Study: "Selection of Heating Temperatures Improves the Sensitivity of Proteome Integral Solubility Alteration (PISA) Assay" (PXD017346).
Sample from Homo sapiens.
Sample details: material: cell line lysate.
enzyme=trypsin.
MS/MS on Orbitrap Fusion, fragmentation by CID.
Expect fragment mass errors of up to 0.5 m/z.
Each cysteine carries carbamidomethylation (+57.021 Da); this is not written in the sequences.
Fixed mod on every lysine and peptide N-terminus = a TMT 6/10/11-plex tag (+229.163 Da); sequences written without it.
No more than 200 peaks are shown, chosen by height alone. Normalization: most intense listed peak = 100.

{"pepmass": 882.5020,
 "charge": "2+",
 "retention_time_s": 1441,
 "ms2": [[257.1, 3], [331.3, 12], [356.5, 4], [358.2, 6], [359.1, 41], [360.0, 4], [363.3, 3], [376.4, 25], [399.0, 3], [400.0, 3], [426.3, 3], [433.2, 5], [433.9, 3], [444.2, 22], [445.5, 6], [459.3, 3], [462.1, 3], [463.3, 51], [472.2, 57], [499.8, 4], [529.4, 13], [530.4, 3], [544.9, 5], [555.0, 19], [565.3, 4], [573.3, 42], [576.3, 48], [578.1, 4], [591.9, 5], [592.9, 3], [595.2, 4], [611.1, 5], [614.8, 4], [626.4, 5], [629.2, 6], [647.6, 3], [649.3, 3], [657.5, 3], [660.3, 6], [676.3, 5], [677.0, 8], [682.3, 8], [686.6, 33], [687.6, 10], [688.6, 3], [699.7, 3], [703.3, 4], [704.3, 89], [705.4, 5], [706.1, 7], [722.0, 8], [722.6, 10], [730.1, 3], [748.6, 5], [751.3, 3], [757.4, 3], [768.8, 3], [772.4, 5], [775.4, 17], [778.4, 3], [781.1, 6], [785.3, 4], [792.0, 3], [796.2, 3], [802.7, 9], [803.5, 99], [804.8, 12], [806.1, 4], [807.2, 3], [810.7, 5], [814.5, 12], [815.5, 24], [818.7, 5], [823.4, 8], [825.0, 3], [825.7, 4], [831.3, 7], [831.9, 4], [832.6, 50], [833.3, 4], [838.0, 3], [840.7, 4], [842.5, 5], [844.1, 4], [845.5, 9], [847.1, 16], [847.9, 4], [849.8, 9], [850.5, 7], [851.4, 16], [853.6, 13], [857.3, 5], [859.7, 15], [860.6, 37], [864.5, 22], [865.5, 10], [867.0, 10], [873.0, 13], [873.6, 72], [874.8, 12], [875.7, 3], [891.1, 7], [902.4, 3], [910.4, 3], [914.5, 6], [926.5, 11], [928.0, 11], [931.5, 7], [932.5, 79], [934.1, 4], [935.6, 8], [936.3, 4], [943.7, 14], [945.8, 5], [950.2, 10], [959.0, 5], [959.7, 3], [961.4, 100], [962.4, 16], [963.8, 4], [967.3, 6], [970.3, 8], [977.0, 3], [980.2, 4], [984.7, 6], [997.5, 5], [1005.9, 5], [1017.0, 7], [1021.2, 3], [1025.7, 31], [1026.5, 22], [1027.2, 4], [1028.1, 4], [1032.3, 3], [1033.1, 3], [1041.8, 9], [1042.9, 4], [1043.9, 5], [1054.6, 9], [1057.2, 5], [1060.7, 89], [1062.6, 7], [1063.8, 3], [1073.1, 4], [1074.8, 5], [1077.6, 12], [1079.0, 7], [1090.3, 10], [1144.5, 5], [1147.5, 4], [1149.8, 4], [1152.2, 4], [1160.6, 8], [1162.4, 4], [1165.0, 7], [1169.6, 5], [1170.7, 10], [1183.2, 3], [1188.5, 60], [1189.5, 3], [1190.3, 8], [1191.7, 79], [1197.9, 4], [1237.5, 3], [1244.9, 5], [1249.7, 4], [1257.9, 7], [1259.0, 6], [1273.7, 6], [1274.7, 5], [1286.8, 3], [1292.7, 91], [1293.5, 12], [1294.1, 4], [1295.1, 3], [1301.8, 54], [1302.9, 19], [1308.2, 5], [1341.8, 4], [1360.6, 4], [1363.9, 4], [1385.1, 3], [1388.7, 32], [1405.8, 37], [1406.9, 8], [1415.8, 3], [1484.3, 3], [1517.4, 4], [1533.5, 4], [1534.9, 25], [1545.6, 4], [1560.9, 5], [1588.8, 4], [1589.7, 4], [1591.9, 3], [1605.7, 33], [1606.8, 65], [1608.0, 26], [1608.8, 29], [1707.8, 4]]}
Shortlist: {"EITMVEQQISK": "99%"}
Molecular formula: C71[13C]8H136N16[15N]2O24S; Precursor mass error: -0.6 ppm; Matched intensity: 53%; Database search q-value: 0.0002; Measured neutral mass: 1762.989 Da; Residues whose order the peaks leave open: none
Peaks accounted for: 331.3 [a1]; 359.1 [b1]; 360.0 [b1 13C]; 376.4 [y1]; 444.2 [a2]; 463.3 [y2]; 472.2 [b2]; 573.3 [b3]; 576.3 [y3]; 704.3 [b4 or y4]; 775.4 [a5]; 803.5 [b5]; 814.5 [y5-18]; 815.5 [y5-17]; 832.6 [y5]; 873.6 [parent-18^2]; 914.5 [b6-18]; 932.5 [b6]; 961.4 [y6]; 962.4 [y6 13C]; 1060.7 [y7]; 1170.7 [b8-18]; 1188.5 [b8]; 1189.5 [b8 13C]; 1191.7 [y8]; 1292.7 [y9]; 1301.8 [b9]; 1302.9 [b9 13C]; 1388.7 [b10]; 1405.8 [y10]; 1406.9 [y10 13C]